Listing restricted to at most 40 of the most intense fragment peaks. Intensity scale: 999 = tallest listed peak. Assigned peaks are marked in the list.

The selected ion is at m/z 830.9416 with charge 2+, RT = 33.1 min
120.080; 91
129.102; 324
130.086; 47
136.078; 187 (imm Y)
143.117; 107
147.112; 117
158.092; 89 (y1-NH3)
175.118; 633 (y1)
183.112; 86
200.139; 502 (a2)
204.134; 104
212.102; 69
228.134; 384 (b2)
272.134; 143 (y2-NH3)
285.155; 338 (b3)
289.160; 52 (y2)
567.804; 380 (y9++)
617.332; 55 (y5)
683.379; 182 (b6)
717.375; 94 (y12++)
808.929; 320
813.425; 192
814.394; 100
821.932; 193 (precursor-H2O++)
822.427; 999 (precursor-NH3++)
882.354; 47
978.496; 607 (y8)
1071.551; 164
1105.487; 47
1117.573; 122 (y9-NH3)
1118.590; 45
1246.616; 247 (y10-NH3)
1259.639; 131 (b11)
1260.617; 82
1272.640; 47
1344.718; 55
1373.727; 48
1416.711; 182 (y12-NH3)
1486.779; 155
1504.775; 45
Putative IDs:
1. NLGIERPTYTNLNR, very strong, 99%
Molecular formula: C71H117N23O23
Theoretical neutral mass: 1659.8693 Da
Precursor mass error: -0.4 ppm
Residues the ladder does not order: N1-L2, I4-E5, P7-Y9, T10-N11

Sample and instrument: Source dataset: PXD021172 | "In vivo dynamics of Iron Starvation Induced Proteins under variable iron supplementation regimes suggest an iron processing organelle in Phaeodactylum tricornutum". The origin of the sample is Phaeodactylum tricornutum. Digest: trypsin. Which instrument? Q Exactive Plus.